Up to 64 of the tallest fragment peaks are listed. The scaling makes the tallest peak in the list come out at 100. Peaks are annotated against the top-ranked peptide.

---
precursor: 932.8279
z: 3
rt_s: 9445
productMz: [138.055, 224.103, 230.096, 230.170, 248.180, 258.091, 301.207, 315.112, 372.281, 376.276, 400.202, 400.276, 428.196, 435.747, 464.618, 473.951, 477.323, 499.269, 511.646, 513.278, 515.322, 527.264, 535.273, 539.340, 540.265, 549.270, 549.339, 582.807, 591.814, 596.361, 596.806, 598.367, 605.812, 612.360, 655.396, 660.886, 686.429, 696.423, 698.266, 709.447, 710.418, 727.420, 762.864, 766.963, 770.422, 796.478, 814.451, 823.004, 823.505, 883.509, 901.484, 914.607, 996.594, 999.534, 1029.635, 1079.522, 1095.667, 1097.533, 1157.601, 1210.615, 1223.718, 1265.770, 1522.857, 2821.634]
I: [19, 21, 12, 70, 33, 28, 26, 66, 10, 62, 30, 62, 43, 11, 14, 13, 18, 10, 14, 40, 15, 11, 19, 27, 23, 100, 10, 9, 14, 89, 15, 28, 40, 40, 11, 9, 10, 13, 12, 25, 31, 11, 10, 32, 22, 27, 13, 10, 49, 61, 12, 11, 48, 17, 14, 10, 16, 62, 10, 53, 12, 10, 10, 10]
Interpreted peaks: 376.28 y1+ +K[TMT6plex]; 539.34 y2+ +Y; 596.36 y3+ +G; 709.45 y4+ +I; 796.48 y5+ +S; 883.51 y6+ +S; 996.59 y7+ +L; 1095.67 y8+ +V; 1265.77 y10+ +GL; 1522.86 y12+ +PC[Carbamidomethyl]; 301.21 b1+ +[TMT6plex]-A; 400.28 b2+ +V; 655.40 b5+ +PTG; 770.42 b6+ +D; 1097.53 b9-CH4SO+; 1210.62 b10-CH4SO+; 372.28 a2+; 315.11 internal PC[Carbamidomethyl]G; 428.20 internal LPC[Carbamidomethyl]G; 527.26 internal PC[Carbamidomethyl]GLV; 230.17 cleaved tag
Ranking:
1. [TMT6plex]-AVPTGDM[Oxidation]EDLPC[Carbamidomethyl]GLVLSSIGYK[TMT6plex] (0.99)
Mods: a TMT 6/10/11-plex tag on the N-terminus, oxidation on M7, carbamidomethylation on C12 and a TMT 6/10/11-plex tag on K22
Formula: C117[13C]8H204N26[15N]2O39S2
Calculated monoisotopic mass: 2795.4491 Da
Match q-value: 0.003
Observed mass: 2795.462 Da
Residues the ladder does not order: P3-G5, M7-L10, P11-C12, G13-L14

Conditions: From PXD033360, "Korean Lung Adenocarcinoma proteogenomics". Species of origin: Homo sapiens. Sample conditions: material: lung tissue; clinical group: never-smoker lung adenocarcinoma without EGFR or ALK alteration; extract: tryptic peptides, high-pH reversed-phase fraction, global proteome; fraction: 3. The protease used was trypsin. Spectra were acquired by HCD fragmentation; the instrument was Q Exactive.